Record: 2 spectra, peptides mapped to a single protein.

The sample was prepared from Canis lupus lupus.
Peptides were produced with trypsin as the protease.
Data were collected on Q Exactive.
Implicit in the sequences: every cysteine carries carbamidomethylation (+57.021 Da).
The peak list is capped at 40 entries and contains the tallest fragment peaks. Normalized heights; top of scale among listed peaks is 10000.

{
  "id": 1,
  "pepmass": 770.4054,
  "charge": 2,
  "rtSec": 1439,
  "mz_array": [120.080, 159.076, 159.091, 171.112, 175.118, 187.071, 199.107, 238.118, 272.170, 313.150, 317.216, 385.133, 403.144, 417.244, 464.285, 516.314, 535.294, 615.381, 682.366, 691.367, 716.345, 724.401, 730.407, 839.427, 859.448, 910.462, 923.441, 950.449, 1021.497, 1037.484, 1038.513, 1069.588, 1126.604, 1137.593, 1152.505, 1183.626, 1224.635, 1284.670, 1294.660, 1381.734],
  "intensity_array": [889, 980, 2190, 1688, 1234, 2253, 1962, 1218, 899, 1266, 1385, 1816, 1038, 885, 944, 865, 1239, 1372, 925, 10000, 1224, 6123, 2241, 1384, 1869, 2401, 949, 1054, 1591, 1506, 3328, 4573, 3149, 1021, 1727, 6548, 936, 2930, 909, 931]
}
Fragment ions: 159.076 is b2 | 171.112 is int. PT-28 | 175.118 is y1 | 199.107 is int. PT | 238.118 is b3-18 | 313.150 is int. PTGG | 417.244 is y3 | 516.314 is y4 | 535.294 is y9^2 | 615.381 is y5 | 682.366 is y13-18^2 | 691.367 is y13^2 | 730.407 is y6 | 859.448 is y7 | 1069.588 is y9 | 1126.604 is y10 | 1183.626 is y11 | 1284.670 is y12 | 1381.734 is y13
Candidate sequences:
1. ASPTGGPLEDVVIER | almost certain
Likely also present: VTWDSSFCAVNPR/2 at m/z 769.86, with 272.170 is y2 | 716.345 is y6 | 950.449 is y8 | 1037.484 is y9 | 1152.505 is y10

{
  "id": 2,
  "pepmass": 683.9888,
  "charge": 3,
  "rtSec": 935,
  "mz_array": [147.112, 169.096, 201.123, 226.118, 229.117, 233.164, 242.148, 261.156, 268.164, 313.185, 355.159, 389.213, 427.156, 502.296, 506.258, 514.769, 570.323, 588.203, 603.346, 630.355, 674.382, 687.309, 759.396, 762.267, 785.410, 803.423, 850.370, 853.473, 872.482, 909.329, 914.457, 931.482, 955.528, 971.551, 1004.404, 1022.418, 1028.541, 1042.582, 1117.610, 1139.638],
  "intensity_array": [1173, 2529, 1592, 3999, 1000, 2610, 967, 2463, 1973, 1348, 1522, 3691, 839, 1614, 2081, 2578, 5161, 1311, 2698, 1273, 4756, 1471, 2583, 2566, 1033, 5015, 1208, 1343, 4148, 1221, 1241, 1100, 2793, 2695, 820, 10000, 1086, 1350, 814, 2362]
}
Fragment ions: 147.112 is y1 | 226.118 is int. PQ | 233.164 is a2 | 242.148 is int. LGA | 261.156 is b2 | 355.159 is int. PQE | 389.213 is y4 | 427.156 is int. SSHD | 502.296 is y5 | 506.258 is y10-17^2 | 514.769 is y10^2 | 603.346 is y6 | 674.382 is y7 | 687.309 is b6 | 785.410 is y8-18 | 803.423 is y8 | 850.370 is b7 | 914.457 is y9-17 | 931.482 is y9 | 1004.404 is b9-18 | 1022.418 is b9 | 1028.541 is y10
Candidate sequences:
1. LFSSHDYGDPQEATLGANK | almost certain

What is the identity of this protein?
peptidylprolyl isomerase (FKBP10, A0A8C0YU11).

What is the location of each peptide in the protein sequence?
ASPTGGPLEDVVIER (34-48), LFSSHDYGDPQEATLGANK (416-434).

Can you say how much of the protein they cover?
Of the 582 residues in the protein, the peptides cover 34, or 6%.